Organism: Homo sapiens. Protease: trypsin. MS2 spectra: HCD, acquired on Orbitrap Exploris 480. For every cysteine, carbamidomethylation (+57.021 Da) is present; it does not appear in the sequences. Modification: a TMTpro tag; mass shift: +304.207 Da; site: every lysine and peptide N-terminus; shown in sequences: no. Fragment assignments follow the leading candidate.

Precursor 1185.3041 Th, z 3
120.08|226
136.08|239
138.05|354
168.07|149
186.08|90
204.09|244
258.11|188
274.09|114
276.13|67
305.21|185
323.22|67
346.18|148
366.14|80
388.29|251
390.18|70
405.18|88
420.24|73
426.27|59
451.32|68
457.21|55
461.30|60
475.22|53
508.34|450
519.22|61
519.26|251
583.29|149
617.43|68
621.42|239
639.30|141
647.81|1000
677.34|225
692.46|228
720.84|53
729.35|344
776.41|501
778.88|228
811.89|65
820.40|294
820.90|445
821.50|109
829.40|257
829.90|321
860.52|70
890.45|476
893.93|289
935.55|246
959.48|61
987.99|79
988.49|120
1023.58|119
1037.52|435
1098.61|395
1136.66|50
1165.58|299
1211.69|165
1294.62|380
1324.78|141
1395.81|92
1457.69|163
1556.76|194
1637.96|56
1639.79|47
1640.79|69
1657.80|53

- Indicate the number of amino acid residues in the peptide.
  Length: 26 residues.

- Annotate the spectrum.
  508.34 [y2 +KG]; 621.42 [y3 +L]; 692.46 [y4 +A]; 821.50 [y5 +E]; 935.55 [y6 +N]; 1098.61 [y7 +Y]; 1211.69 [y8 +I]; 1324.78 [y9 +L]; 1395.81 [y10 +A]; 420.24 [b1 +D]; 677.34 [b3 +QE]; 776.41 [b4 +V]; 890.45 [b5 +N]; 1037.52 [b6 +F]; 1165.58 [b7 +Q]; 1294.62 [b8 +E]; 1457.69 [b9 +Y]; 1556.76 [b10 +V]; 1657.80 [b11 +T]; 1639.79 [b11-H2O]; 258.11 [int. QE]; 276.13 [int. FQ]; 390.18 [int. NFQ]; 405.18 [int. FQE]; 519.22 [int. NFQE]; 617.43 [int. ALK]; 120.08 [F immonium]; 136.08 [Y immonium]; 305.21 [whole tag]; 1640.79 [b11-H2O 13C]

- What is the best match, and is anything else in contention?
  DQEVNFQEYVTFLGALALIYNEALKG
Reliability: firm, 99%

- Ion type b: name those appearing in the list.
  b1, b3, b4, b5, b6, b7, b8, b9, b10 and b11.

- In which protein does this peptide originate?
  Protein S100-A6 (S100A6, P06703), residues 65 to 90.